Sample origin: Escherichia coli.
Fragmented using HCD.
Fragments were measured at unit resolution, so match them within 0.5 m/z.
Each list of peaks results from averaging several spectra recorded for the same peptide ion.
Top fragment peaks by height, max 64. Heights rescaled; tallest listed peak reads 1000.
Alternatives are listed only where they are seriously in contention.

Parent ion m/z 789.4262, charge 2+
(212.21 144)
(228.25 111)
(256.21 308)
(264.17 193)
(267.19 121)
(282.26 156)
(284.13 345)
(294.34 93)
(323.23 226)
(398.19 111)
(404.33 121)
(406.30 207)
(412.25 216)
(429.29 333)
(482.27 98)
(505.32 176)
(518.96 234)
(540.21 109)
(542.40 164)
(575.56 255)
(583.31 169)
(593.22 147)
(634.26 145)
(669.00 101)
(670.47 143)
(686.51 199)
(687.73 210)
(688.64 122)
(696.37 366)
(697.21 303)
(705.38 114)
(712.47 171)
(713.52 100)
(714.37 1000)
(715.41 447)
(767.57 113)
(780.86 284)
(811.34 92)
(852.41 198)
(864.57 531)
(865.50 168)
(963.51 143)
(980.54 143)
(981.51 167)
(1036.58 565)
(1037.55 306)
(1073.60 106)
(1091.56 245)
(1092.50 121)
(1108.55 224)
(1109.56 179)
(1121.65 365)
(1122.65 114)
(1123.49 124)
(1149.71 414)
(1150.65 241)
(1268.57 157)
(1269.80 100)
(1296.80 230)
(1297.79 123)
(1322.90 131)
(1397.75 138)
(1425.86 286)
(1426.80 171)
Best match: RVPETMPPQL[Label:13C(6)]FEK, probability 0.99
Modifications: a heavy SILAC label on L10
Molecular formula: C65[13C]6H114N18O20S
Calculated monoisotopic mass: 1576.8379 Da
Matched intensity: 38%
What each peak is: a2+ 228.25, b2+ 256.21, y3-NH3+ or b7++ 406.30, b4+ 482.27, b9++ 518.96, y4+ 542.40, b5+ 583.31, y5+ 670.47, b6-H2O+ 696.37, b6+ 714.37, b6+ 13C 715.41, y6+ 767.57, b7+ 811.34, y7+ 864.57, y7+ 13C 865.50, b9+ 1036.58, b9+ 13C 1037.55, y11+ 1322.90